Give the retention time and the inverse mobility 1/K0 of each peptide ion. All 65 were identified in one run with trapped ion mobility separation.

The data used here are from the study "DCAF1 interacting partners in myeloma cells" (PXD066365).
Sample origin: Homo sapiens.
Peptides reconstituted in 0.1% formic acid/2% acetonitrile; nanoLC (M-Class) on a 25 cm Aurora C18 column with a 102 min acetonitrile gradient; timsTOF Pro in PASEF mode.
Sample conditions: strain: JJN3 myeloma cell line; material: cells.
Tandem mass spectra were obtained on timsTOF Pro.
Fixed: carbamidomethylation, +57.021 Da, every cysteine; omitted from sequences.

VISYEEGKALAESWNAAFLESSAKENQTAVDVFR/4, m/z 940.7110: 105.8 min, 1/K0 1.124
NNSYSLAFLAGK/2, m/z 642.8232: 82.2 min, 1/K0 0.917
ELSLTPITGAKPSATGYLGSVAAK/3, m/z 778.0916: 87.5 min, 1/K0 0.936
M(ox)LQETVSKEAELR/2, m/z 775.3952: 86.1 min, 1/K0 1.018
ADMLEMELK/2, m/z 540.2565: 74.4 min, 1/K0 0.864
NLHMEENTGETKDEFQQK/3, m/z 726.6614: 44.1 min, 1/K0 0.966
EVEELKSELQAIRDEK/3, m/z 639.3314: 69.3 min, 1/K0 0.870
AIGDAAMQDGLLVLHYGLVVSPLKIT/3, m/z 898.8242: 114.3 min, 1/K0 1.109
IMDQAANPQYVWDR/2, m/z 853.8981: 75.2 min, 1/K0 1.019
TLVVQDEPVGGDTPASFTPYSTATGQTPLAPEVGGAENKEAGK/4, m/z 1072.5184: 92.4 min, 1/K0 1.110
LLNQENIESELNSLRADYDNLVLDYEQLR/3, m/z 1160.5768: 116.2 min, 1/K0 1.079
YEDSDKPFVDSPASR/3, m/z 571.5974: 47.7 min, 1/K0 0.789
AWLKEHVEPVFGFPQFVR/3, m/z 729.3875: 95.9 min, 1/K0 0.885
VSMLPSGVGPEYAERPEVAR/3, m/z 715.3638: 74.6 min, 1/K0 0.962
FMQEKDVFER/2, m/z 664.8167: 55.3 min, 1/K0 0.948
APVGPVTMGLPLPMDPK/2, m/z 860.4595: 98.0 min, 1/K0 1.086
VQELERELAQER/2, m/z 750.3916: 51.0 min, 1/K0 1.008
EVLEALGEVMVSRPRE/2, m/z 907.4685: 87.9 min, 1/K0 1.163
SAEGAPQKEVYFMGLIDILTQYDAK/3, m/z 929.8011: 112.9 min, 1/K0 1.123
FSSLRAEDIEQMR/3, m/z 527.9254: 65.1 min, 1/K0 0.800
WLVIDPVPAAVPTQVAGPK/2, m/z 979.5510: 100.5 min, 1/K0 1.146
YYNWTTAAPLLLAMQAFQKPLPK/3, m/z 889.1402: 113.3 min, 1/K0 1.150
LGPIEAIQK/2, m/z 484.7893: 56.2 min, 1/K0 0.797
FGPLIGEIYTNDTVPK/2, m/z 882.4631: 93.3 min, 1/K0 1.098
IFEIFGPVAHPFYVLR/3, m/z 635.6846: 106.3 min, 1/K0 0.948
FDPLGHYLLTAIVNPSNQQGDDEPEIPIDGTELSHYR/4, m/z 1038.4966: 107.6 min, 1/K0 1.151
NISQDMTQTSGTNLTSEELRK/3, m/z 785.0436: 62.9 min, 1/K0 0.981
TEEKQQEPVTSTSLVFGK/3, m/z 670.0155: 62.0 min, 1/K0 0.838
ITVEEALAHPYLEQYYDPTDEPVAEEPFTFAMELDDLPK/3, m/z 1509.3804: 115.3 min, 1/K0 1.249
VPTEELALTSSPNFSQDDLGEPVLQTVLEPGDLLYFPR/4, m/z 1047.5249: 117.2 min, 1/K0 1.122
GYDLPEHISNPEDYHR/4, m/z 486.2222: 62.1 min, 1/K0 0.787
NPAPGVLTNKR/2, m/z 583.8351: 34.0 min, 1/K0 0.909
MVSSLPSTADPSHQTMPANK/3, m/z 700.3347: 54.8 min, 1/K0 0.849
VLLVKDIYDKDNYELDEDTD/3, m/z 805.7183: 88.0 min, 1/K0 0.918
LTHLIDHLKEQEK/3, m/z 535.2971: 42.7 min, 1/K0 0.787
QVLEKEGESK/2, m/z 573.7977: 11.4 min, 1/K0 0.876
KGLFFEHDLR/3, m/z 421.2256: 57.1 min, 1/K0 0.757
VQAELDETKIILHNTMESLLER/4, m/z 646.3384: 103.6 min, 1/K0 0.885
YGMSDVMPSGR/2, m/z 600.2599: 61.2 min, 1/K0 0.861
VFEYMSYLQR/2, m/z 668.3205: 87.8 min, 1/K0 0.949
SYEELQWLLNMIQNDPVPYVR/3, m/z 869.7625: 118.7 min, 1/K0 0.950
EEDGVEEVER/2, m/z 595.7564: 42.8 min, 1/K0 0.888
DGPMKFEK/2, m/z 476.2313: 36.2 min, 1/K0 0.808
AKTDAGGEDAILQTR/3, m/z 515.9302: 45.0 min, 1/K0 0.765
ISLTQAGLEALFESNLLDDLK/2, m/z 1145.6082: 116.9 min, 1/K0 1.276
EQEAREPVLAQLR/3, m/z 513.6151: 54.6 min, 1/K0 0.807
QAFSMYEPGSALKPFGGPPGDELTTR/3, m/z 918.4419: 93.4 min, 1/K0 0.974
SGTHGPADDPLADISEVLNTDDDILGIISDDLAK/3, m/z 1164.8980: 118.9 min, 1/K0 1.089
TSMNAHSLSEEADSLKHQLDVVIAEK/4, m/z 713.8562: 96.1 min, 1/K0 0.925
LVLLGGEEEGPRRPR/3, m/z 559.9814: 50.8 min, 1/K0 0.812
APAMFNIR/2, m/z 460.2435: 62.5 min, 1/K0 0.801
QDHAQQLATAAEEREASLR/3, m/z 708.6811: 59.3 min, 1/K0 0.960
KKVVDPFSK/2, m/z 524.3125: 33.0 min, 1/K0 0.832
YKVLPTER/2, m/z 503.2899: 38.5 min, 1/K0 0.834
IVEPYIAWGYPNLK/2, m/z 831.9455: 97.4 min, 1/K0 1.063
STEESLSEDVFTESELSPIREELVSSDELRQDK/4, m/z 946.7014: 100.2 min, 1/K0 1.093
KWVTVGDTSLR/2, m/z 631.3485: 55.8 min, 1/K0 0.914
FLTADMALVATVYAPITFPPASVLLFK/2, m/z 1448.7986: 118.9 min, 1/K0 1.460
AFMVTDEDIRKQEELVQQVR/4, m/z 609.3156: 85.7 min, 1/K0 0.825
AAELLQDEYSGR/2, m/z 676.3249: 57.1 min, 1/K0 0.926
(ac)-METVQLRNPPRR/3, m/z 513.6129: 51.7 min, 1/K0 0.763
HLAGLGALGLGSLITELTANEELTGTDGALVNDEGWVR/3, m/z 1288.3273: 116.5 min, 1/K0 1.182
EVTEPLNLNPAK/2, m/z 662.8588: 63.8 min, 1/K0 0.928
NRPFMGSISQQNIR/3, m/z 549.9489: 54.3 min, 1/K0 0.858
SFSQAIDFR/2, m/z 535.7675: 56.7 min, 1/K0 0.854